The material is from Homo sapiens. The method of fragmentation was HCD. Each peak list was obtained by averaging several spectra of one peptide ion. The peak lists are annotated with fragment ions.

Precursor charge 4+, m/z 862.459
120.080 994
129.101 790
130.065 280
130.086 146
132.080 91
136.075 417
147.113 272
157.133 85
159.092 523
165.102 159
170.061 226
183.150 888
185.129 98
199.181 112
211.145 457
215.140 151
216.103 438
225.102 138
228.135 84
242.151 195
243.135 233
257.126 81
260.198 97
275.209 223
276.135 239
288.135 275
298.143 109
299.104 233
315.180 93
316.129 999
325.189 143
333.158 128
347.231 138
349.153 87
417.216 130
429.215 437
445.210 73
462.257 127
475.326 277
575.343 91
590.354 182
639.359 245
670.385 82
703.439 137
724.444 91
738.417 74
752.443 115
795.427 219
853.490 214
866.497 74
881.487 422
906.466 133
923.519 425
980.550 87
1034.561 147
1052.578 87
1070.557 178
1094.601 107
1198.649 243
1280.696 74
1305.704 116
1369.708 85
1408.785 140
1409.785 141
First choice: not identified